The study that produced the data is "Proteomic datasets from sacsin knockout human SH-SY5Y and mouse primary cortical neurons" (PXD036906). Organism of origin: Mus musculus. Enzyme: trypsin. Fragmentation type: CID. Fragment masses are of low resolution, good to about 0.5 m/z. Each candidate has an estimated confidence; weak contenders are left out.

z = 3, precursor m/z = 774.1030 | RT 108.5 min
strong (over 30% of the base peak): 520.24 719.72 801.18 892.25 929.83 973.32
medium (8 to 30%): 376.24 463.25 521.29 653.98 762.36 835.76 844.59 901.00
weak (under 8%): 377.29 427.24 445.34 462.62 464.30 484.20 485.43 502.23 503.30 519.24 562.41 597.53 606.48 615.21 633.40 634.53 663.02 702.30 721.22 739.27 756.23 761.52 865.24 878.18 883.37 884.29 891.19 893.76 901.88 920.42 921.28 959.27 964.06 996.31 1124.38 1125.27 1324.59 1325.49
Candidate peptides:
* (+229.16)-NTFQSGFLSILYSIGSK(+229.16) | 99%
Modified residues: a TMT 6/10/11-plex tag on the N-terminus and a TMT 6/10/11-plex tag on K17 | Chemical formula: C102[13C]8H172N22[15N]2O30 | Monoisotopic mass: 2319.2880 Da | Backbone bonds with an ion: 6 of 16 | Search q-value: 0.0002 | Protein: Cilia- and flagella-associated protein 20 (Cfap20, Q8BTU1) | Position in protein: 4-20 | Precursor neutral mass: 2319.287 Da | Residues the ladder does not order: N1-I10, Y12-S13
Peaks accounted for: 376.24 = y1; 377.29 = y1 13C; 427.24 = b2-H2O; 463.25 = y2; 464.30 = y2 13C; 502.23 = y3-H2O; 503.30 = y3-H2O 13C; 520.24 = y3; 521.29 = y3 13C; 633.40 = y4; 634.53 = y4 13C; 653.98 = b10-H2O^2; 663.02 = b10^2; 719.72 = b11^2; 801.18 = y13^2 or b12^2; 835.76 = b13-H2O^2 or b13-NH3^2; 844.59 = b13^2; 883.37 = y6; 884.29 = y6 13C; 892.25 = b14-H2O^2; 901.00 = b14^2; 920.42 = b15-H2O^2; 929.83 = b15^2; 964.06 = b16-H2O^2; 973.32 = b16^2